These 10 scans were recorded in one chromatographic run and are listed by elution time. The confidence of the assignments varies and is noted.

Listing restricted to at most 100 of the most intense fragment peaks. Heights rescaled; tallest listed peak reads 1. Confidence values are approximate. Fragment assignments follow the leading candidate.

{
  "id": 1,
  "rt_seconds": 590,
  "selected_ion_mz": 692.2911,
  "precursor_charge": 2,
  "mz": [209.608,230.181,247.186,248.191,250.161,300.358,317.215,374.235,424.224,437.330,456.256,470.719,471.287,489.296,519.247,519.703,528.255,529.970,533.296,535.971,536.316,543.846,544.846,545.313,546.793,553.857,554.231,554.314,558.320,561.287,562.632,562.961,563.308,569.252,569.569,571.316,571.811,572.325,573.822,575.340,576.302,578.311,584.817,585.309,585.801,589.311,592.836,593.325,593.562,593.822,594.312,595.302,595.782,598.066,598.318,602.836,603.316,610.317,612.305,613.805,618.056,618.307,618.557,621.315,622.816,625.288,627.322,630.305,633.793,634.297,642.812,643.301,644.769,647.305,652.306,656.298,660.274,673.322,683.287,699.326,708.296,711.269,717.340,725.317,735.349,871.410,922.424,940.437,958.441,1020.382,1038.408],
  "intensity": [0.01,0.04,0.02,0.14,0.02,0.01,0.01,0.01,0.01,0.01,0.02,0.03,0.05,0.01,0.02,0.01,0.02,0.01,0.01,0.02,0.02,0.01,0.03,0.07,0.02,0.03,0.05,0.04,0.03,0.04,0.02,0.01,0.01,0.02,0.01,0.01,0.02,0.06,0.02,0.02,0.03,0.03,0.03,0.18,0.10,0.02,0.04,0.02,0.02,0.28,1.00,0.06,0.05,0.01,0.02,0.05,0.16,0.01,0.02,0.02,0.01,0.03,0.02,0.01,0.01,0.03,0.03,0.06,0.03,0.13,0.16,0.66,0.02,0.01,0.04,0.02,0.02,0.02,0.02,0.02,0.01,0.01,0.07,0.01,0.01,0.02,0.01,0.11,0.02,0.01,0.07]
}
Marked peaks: 248.191 [y2], 656.298 [y6], 250.161 [b2], 424.224 [b4], 561.287 [b5], 230.181 [y2-18], 317.215 [y3-98], 374.235 [y4-98], 471.287 [y5-98], 558.320 [y6-98], 725.317 [y7-98], 630.305 [b6-98], 717.340 [b7-98], 871.410 [b9-98], 1038.408 [b10-98], 643.301 [precursor-98^2], 683.287 [precursor-18^2]
Peptide candidates:
1. R[+6.0201]SSSHS[+79.9663]SPGS[+79.9663]PK[+4.0251] (prob. 85%)
Theoretical neutral mass: 1382.5626 Da; Precursor error: +3.6 ppm; Share of listed intensity explained: 26%; Species: Homo sapiens

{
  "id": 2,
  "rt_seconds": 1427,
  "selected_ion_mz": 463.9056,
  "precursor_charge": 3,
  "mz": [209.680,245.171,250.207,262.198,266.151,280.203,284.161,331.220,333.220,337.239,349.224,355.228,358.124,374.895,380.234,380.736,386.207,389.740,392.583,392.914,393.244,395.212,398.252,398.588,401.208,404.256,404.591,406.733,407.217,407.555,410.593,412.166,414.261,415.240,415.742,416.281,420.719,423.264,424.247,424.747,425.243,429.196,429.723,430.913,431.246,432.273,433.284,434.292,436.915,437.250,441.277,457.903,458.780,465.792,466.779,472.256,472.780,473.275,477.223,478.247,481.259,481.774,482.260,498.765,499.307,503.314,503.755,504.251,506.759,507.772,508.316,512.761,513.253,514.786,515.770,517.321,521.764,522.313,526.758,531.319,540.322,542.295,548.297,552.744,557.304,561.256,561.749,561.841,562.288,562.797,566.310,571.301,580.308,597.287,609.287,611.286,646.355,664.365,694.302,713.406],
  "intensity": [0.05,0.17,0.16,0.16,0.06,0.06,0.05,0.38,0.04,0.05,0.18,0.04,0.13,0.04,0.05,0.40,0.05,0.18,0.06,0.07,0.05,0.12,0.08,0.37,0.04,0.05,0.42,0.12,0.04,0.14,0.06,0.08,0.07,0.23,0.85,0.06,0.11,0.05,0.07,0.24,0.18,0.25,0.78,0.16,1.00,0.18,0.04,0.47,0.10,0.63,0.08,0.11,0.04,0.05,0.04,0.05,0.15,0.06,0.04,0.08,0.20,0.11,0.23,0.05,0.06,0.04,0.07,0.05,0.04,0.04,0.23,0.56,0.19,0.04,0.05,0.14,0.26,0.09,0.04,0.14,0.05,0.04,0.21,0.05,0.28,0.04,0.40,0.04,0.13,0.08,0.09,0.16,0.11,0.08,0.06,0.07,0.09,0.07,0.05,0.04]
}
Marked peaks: 250.207 [y2], 337.239 [y3], 434.292 [y4], 481.259 [y8^2], 262.198 [b2], 429.196 [b3], 395.212 [b6^2], 416.281 [y4-18], 503.314 [y5-98], 333.220 [y6-98^2], 432.273 [y8-98^2], 472.256 [y8-18^2], 515.770 [y9-98^2], 245.171 [b2-17], 331.220 [b3-98], 412.166 [b3-17], 609.287 [b5-18], 386.207 [b6-18^2], 429.723 [b7-98^2], 478.247 [b8-98^2], 521.764 [b9-98^2], 561.749 [b9-18^2], 571.301 [b10-98^2], 611.286 [b10-18^2], 431.246 [precursor-98^3], 457.903 [precursor-18^3], 266.151 [int. PSV-18], 284.161 [int. PSV]
Peptide candidates:
1. VR[+6.0201]S[+79.9663]PTR[+6.0201]S[+79.9663]PSVK[+4.0251] (prob. 95%)
Theoretical neutral mass: 1388.6919 Da; Precursor error: +2.2 ppm; Share of listed intensity explained: 37%; Species: Homo sapiens

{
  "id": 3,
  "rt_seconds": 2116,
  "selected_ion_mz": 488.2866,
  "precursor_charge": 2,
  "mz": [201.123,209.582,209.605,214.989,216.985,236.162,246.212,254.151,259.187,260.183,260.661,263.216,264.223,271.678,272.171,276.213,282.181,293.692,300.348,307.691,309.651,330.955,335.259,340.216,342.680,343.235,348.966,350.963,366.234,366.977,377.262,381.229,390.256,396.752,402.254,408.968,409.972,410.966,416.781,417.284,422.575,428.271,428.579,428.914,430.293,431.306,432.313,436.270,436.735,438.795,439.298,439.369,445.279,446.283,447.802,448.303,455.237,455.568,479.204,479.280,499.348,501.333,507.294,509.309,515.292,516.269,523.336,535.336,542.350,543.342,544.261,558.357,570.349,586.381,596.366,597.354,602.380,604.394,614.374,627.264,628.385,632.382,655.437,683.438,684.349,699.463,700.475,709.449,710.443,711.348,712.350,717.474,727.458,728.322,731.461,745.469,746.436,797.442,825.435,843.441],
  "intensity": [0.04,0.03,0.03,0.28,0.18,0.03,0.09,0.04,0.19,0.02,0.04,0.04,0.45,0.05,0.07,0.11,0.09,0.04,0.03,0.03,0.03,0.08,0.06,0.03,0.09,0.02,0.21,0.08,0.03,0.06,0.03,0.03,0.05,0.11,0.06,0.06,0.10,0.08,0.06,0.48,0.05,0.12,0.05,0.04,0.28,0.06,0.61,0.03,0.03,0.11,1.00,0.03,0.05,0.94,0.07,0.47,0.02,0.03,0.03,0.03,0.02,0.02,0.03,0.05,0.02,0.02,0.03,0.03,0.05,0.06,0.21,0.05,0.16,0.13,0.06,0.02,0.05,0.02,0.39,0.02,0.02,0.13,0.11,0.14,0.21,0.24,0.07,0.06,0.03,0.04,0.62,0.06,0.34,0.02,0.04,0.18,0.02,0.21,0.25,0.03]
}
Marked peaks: 264.223 [y2], 335.259 [y3], 432.313 [y4], 276.213 [b2], 377.262 [b3], 544.261 [b4], 712.350 [b6], 825.435 [b7], 246.212 [y2-18], 501.333 [y5-98], 602.380 [y6-98], 259.187 [b2-17], 446.283 [b4-98], 272.171 [b5-98^2], 614.374 [b6-98], 307.691 [b6-98^2], 727.458 [b7-98], 797.442 [a7], 439.298 [precursor-98^2], 479.280 [precursor-18^2], 282.181 [int. PAL]
Peptide candidates:
1. LR[+6.0201]TS[+79.9663]PALK[+4.0251] (prob. 98%)
Theoretical neutral mass: 974.5559 Da; Precursor error: +2.8 ppm; Share of listed intensity explained: 48%; Species: Homo sapiens

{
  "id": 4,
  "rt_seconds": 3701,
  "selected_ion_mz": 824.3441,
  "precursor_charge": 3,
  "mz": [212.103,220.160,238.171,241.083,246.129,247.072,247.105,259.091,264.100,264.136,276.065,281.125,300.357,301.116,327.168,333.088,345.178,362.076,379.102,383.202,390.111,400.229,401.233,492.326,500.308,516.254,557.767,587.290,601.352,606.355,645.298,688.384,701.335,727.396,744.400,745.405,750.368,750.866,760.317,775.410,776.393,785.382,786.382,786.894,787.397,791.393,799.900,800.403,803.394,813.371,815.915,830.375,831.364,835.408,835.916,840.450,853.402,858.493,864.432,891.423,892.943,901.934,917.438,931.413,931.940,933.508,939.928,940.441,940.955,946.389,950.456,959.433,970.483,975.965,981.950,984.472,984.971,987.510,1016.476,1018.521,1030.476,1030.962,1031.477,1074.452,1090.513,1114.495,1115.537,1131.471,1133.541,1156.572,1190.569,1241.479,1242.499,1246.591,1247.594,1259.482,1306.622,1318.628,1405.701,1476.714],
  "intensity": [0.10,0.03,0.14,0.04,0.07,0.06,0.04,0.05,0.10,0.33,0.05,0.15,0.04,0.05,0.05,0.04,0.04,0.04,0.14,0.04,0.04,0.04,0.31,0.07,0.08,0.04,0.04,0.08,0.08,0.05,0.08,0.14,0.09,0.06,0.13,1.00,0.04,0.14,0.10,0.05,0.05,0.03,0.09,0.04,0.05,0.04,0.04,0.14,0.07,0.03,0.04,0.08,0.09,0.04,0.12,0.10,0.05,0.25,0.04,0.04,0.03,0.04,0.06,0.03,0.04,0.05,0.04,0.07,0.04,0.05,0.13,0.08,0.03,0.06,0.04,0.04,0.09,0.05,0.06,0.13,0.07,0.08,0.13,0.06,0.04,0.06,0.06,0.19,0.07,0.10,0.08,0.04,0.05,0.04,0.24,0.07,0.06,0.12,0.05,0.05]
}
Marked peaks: 383.202 [y3], 587.290 [y5], 701.335 [y6], 830.375 [y7], 959.433 [y8], 1074.452 [y9], 1131.471 [y10], 803.394 [b6], 917.438 [b7], 1031.477 [b8], 1242.499 [y11-17], 606.355 [b5-98], 785.382 [b6-18], 933.508 [b8-98], 557.767 [b9-98^2]
Peptide candidates:
1. IR[+6.0201]NS[+79.9663]FVNNT[+79.9663]QGDEENGFSDR[+6.0201] (prob. 90%)
Theoretical neutral mass: 2469.9990 Da; Precursor error: +4.6 ppm; Share of listed intensity explained: 13%; Species: Homo sapiens

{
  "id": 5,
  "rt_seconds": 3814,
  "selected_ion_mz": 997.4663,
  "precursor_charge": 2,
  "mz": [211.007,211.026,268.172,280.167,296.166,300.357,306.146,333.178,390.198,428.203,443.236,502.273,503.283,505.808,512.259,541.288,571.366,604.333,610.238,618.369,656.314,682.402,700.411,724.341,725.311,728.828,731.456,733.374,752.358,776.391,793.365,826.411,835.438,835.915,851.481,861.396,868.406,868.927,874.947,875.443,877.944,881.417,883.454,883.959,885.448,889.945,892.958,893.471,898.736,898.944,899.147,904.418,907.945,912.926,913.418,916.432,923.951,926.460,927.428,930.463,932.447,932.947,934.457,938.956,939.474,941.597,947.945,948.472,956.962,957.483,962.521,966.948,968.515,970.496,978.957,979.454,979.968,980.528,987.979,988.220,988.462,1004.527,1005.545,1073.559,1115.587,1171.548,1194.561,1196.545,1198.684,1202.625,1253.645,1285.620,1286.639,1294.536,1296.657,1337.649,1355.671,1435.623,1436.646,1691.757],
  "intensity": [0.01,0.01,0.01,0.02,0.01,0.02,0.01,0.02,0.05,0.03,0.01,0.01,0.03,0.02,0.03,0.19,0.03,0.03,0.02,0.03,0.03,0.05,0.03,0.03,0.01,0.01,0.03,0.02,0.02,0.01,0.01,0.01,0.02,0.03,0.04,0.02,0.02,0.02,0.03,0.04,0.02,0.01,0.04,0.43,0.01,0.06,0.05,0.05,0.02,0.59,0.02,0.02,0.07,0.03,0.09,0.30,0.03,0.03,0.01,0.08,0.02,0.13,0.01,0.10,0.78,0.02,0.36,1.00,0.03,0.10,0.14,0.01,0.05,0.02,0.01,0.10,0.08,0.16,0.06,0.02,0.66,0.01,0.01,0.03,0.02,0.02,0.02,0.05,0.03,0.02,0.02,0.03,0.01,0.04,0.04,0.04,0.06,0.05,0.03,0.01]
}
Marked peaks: 268.172 [y2], 428.203 [y3], 541.288 [y4], 656.314 [y5], 916.432 [y7], 1294.536 [y10], 728.828 [y11^2], 932.947 [y15^2], 700.411 [b6], 1196.545 [y10-98], 835.438 [y14-98^2], 883.959 [y15-98^2], 306.146 [b3-18], 682.402 [b6-18], 980.528 [b9-98], 1355.671 [b12-98], 948.472 [precursor-98^2], 988.462 [precursor-18^2], 571.366 [int. PPTIR[+6.0201]]
Peptide candidates:
1. EPPTIR[+6.0201]PNS[+79.9663]PYDLC[+57.0215]SR[+6.0201] (prob. 99%)
Theoretical neutral mass: 1992.9167 Da; Precursor error: +0.7 ppm; Share of listed intensity explained: 44%; Species: Homo sapiens

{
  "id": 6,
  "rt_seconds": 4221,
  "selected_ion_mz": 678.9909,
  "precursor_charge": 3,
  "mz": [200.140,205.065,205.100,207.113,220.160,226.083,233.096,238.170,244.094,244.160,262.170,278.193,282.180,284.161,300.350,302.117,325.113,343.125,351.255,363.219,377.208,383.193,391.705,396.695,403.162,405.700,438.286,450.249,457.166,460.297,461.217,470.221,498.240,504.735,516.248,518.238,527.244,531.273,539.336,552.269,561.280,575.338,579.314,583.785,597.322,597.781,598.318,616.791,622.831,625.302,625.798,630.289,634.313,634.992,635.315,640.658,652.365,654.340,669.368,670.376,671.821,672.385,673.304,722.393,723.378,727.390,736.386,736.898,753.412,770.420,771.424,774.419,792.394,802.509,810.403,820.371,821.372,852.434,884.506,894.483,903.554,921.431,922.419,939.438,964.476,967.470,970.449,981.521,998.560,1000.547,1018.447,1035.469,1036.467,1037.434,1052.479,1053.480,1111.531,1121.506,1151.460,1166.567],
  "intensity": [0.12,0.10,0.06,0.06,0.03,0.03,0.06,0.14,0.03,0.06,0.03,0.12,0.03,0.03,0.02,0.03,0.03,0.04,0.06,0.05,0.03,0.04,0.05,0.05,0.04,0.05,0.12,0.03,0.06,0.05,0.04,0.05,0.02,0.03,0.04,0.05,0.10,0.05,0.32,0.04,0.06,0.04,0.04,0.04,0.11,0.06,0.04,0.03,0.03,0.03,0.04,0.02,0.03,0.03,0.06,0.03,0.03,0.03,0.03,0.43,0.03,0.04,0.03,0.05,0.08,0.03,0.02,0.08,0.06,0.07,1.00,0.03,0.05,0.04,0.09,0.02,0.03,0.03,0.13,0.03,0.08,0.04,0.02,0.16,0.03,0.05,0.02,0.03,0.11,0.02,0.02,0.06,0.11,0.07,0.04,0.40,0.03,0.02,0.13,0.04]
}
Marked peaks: 238.170 [y2], 351.255 [y3], 438.286 [y4], 539.336 [y5], 670.376 [y6], 771.424 [y7], 884.506 [y8], 998.560 [y9], 262.170 [b2], 363.219 [b3], 450.249 [b4], 597.322 [b5], 654.340 [b6], 1151.460 [b10], 220.160 [y2-18], 652.365 [y6-18], 753.412 [y7-18], 377.208 [y7-18^2], 981.521 [y9-17], 244.160 [b2-18], 579.314 [b5-18], 810.403 [b8-98], 405.700 [b8-98^2], 939.438 [b9-98], 470.221 [b9-98^2], 1053.480 [b10-98], 527.244 [b10-98^2], 1166.567 [b11-98], 583.785 [b11-98^2], 634.313 [b12-98^2], 205.100 [int. FG], 226.083 [int. EN-18], 233.096 [int. TM], 244.094 [int. EN]
Peptide candidates:
1. K[+4.0251]ETSFGS[+79.9663]SENITMTSLSK[+4.0251] (prob. 70%)
2. K[+4.0251]ETSFGSS[+79.9663]ENITMTSLSK[+4.0251] (prob. 30%)
Too few site-determining ions to place the modification firmly.
Species: Homo sapiens

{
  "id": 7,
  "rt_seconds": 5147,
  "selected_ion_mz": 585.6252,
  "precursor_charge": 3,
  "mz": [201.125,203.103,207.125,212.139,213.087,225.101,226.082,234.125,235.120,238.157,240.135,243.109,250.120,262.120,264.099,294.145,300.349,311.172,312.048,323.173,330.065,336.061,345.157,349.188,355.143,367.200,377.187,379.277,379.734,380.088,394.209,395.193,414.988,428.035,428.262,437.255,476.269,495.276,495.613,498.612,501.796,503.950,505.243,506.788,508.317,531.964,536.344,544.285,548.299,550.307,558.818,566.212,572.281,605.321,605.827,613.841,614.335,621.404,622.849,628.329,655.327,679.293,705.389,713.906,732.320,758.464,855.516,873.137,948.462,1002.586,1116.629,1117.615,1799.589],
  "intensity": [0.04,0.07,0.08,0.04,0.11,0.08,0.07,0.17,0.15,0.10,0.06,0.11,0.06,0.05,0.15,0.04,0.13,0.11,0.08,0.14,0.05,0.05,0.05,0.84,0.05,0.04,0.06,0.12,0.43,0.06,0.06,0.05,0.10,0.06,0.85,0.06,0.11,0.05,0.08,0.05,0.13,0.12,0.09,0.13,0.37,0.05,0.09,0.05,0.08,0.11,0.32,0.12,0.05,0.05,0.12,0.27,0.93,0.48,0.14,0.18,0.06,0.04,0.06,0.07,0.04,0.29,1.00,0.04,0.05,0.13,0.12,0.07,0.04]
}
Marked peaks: 379.277 [y3], 508.317 [y4], 621.404 [y5], 758.464 [y6], 379.734 [y6^2], 855.516 [y7], 428.262 [y7^2], 1002.586 [y8], 501.796 [y8^2], 1116.629 [y9], 558.818 [y9^2], 622.849 [y10^2], 550.307 [y9-17^2], 613.841 [y10-18^2], 614.335 [y10-17^2], 713.906 [y12-98^2], 213.087 [b2-18], 380.088 [b3-18], 203.103 [a2], 207.125 [int. PH-28], 234.125 [int. NF-28], 235.120 [int. PH], 243.109 [int. QN], 262.120 [int. NF], 495.276 [int. FPHI]
Peptide candidates:
1. ETS[+79.9663]LQNFPHIEVVR[+6.0201] (prob. 85%)
2. ET[+79.9663]SLQNFPHIEVVR[+6.0201] (prob. 15%)
Too few site-determining ions to place the modification firmly.
Theoretical neutral mass: 1753.8496 Da; Precursor error: +2.4 ppm; Share of listed intensity explained: 60%; Species: Homo sapiens

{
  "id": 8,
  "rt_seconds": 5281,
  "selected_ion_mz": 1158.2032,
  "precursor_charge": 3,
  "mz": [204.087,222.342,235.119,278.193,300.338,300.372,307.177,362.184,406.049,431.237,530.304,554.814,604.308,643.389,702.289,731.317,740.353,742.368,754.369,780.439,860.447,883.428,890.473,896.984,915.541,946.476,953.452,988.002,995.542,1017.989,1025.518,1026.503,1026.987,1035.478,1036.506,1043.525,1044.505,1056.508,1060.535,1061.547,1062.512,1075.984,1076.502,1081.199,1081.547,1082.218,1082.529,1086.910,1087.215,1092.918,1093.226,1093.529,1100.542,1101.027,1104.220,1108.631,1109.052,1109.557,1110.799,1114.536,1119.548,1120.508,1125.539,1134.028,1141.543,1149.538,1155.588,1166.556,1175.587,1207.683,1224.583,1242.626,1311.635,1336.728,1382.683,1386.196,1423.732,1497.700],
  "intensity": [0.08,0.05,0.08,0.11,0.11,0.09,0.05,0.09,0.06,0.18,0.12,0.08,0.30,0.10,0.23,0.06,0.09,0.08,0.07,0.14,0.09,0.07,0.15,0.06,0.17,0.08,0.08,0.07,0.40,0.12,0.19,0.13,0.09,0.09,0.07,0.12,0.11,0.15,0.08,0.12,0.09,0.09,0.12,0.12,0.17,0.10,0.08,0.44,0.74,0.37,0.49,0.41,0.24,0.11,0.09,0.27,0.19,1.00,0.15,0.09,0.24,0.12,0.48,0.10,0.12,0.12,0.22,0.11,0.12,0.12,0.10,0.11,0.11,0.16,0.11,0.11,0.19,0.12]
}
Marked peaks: 431.237 [y3], 530.304 [y4], 643.389 [y5], 780.439 [y6], 995.542 [y8], 1108.631 [y9], 554.814 [y9^2], 1207.683 [y10], 1336.728 [y11], 1056.508 [b9], 1155.588 [b10], 1242.626 [b11], 890.473 [y16-98^2], 1224.583 [b11-18], 1311.635 [b12-98], 1382.683 [b13-98], 1497.700 [b14-98], 1125.539 [precursor-98^3]
Peptide candidates:
1. GNHVIR[+6.0201]DEEVSS[+79.9663]ADIS[+79.9663]SSSEVISQHLVSYR[+6.0201] (prob. 35%)
2. GNHVIR[+6.0201]DEEVSS[+79.9663]ADISS[+79.9663]SSEVISQHLVSYR[+6.0201] (prob. 15%)
3. GNHVIR[+6.0201]DEEVSS[+79.9663]ADISSSS[+79.9663]EVISQHLVSYR[+6.0201] (prob. 15%)
4. GNHVIR[+6.0201]DEEVSS[+79.9663]ADISSS[+79.9663]SEVISQHLVSYR[+6.0201] (prob. 10%)
Too few site-determining ions to place the modification firmly.

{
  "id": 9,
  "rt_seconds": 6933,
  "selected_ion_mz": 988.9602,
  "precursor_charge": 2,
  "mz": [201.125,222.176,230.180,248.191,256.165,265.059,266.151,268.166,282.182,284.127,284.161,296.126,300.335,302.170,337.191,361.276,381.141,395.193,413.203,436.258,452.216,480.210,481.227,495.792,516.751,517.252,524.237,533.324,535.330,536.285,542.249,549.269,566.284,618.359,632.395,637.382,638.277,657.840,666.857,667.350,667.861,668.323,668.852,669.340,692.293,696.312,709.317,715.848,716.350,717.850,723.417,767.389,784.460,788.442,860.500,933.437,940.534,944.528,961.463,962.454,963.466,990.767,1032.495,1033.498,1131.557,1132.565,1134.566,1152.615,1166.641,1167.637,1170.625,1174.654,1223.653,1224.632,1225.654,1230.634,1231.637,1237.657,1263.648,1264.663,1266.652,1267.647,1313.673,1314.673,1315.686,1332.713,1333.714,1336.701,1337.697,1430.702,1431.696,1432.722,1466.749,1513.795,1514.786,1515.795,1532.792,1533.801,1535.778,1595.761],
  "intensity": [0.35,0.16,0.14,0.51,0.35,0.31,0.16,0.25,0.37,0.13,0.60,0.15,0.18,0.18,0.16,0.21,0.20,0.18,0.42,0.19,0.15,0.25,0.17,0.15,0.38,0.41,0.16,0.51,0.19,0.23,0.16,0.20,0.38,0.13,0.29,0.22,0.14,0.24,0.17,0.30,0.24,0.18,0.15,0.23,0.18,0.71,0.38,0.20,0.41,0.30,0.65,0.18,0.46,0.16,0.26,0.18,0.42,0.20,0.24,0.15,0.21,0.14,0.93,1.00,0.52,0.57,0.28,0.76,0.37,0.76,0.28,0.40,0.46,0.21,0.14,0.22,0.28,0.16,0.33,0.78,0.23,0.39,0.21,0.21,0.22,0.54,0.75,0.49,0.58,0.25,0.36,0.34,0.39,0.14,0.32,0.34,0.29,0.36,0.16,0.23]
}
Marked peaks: 248.191 [y2], 361.276 [y3], 533.324 [y5], 632.395 [y6], 860.500 [y8], 1152.615 [y10], 1223.653 [y11], 1337.697 [y12], 669.340 [y12^2], 1466.749 [y13], 1595.761 [y14], 230.180 [y2-18], 284.161 [b3-98], 413.203 [b4-98], 542.249 [b5-98]
Peptide candidates:
1. S[+79.9663]TLEENAYEDIVGDLPK[+4.0251] (prob. 75%)
2. ST[+79.9663]LEENAYEDIVGDLPK[+4.0251] (prob. 20%)
Too few site-determining ions to place the modification firmly.
Species: Homo sapiens

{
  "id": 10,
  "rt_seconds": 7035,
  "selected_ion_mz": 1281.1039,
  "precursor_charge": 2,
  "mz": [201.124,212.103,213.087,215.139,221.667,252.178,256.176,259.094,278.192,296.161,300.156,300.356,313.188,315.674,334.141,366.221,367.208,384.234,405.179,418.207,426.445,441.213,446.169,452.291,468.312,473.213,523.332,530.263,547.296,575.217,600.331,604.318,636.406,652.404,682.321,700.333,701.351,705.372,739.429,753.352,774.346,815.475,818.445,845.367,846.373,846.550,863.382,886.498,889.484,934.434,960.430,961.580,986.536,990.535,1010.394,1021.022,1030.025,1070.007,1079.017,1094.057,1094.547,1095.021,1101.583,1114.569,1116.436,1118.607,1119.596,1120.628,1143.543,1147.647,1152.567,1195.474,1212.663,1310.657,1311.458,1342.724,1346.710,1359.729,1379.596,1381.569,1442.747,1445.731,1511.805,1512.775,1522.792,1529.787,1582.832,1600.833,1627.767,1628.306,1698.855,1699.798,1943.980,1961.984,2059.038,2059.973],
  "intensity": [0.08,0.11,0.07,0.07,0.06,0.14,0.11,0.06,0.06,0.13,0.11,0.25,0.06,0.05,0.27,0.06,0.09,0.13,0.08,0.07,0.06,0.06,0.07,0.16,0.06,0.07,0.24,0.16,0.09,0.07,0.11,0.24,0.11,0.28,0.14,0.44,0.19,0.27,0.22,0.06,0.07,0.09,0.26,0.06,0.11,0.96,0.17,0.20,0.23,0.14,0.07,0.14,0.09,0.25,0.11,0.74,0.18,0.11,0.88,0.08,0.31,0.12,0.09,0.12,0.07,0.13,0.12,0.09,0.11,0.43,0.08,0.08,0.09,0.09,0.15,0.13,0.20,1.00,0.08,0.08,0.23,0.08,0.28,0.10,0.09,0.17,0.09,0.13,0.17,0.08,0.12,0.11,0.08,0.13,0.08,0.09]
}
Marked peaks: 252.178 [y2], 452.291 [y4], 523.332 [y5], 846.550 [y8], 961.580 [y9], 1147.647 [y11], 1359.729 [y13], 1627.767 [y15], 2059.973 [y19], 1079.017 [y20^2], 334.141 [b3], 405.179 [b4], 700.333 [b7], 934.434 [b9], 1442.747 [y14-98], 1529.787 [y15-98], 1600.833 [y16-98], 1961.984 [y19-98], 2059.038 [y20-98], 1030.025 [y20-98^2], 1070.007 [y20-18^2], 682.321 [b7-18], 201.124 [int. SI], 213.087 [int. PD], 296.161 [int. PPT], 530.263 [int. PPTYA]
Peptide candidates:
1. AFDAPPTYAST[+79.9663]PDGEDPLLASIAR[+6.0201] (prob. 90%)
2. AFDAPPTYAS[+79.9663]TPDGEDPLLASIAR[+6.0201] (prob. 5%)
Too few site-determining ions to place the modification firmly.
Theoretical neutral mass: 2560.1830 Da; Precursor error: +4.0 ppm; Share of listed intensity explained: 43%; Species: Homo sapiens

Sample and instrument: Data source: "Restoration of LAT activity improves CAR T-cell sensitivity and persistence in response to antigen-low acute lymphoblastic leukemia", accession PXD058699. The sample was taken from Homo sapiens. Experimental condition: strain: Jurkat (CD22BBz CAR clone) co-incubated with NALM6; material: cells; time: 15 min co-incubation; extract: phosphopeptides (TiO2 and Fe-NTA enrichment); fraction: high pH fraction 11. The protease used was trypsin. Mass spectrometer Q Exactive HF-X, fragmentation HCD.